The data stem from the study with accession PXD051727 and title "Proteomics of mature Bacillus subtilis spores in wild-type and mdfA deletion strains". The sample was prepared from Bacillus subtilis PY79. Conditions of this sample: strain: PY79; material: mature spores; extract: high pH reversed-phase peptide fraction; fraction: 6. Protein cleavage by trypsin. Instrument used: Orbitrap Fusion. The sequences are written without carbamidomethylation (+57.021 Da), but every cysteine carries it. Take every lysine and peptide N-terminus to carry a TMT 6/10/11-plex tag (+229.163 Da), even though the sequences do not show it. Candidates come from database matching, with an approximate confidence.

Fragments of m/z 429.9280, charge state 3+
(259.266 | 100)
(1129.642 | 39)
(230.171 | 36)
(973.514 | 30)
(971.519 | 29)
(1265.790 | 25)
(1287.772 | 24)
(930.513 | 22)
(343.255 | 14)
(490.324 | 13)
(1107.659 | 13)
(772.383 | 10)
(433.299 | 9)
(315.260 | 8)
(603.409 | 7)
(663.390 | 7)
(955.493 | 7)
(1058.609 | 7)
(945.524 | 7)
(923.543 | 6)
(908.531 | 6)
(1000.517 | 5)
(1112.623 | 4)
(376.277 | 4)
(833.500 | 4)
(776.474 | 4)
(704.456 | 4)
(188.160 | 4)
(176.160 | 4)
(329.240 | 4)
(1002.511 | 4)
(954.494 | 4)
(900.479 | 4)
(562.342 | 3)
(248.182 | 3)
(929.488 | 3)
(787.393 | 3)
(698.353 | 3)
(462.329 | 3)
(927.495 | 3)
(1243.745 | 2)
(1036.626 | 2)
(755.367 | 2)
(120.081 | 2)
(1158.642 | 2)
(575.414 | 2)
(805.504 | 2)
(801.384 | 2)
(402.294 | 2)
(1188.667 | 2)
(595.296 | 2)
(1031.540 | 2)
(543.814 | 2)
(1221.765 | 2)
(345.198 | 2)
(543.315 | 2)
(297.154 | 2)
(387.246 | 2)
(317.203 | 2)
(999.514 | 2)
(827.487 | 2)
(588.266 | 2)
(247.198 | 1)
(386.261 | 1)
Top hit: LFITEGK with a sodium ion in place of a proton (+21.982 Da); the site is not settled
Confidence: toss-up
Other contenders: none
Measured neutral mass: 1286.762 Da
Peak labels:
(259.266 | 100) unknown
(1129.642 | 39) unknown
(230.171 | 36) intact tag
(973.514 | 30) unknown
(971.519 | 29) unknown
(1265.790 | 25) unknown
(1287.772 | 24) precursor
(930.513 | 22) unknown
(343.255 | 14) b_1
(490.324 | 13) b_2
(1107.659 | 13) unknown
(772.383 | 10) unknown
(433.299 | 9) y_2
(315.260 | 8) a_1
(603.409 | 7) b_3
(663.390 | 7) unknown
(955.493 | 7) unknown
(1058.609 | 7) unknown
(945.524 | 7) y_6
(923.543 | 6) unknown
(908.531 | 6) unknown
(1000.517 | 5) unknown
(1112.623 | 4) unknown
(376.277 | 4) y_1
(833.500 | 4) unknown
(776.474 | 4) unknown
(704.456 | 4) b_4
(188.160 | 4) unknown
(176.160 | 4) unknown
(329.240 | 4) unknown
(1002.511 | 4) unknown
(954.494 | 4) unknown
(900.479 | 4) unknown
(562.342 | 3) unknown
(248.182 | 3) unknown
(929.488 | 3) unknown
(787.393 | 3) unknown
(698.353 | 3) unknown
(462.329 | 3) a_2
(927.495 | 3) unknown
(1243.745 | 2) unknown
(1036.626 | 2) unknown
(755.367 | 2) unknown
(120.081 | 2) imm. F
(1158.642 | 2) unknown
(575.414 | 2) a_3
(805.504 | 2) unknown
(801.384 | 2) unknown
(402.294 | 2) unknown
(1188.667 | 2) unknown
(595.296 | 2) unknown
(1031.540 | 2) unknown
(543.814 | 2) unknown
(1221.765 | 2) unknown
(345.198 | 2) unknown
(543.315 | 2) unknown
(297.154 | 2) unknown
(387.246 | 2) unknown
(317.203 | 2) unknown
(999.514 | 2) unknown
(827.487 | 2) unknown
(588.266 | 2) unknown
(247.198 | 1) unknown
(386.261 | 1) unknown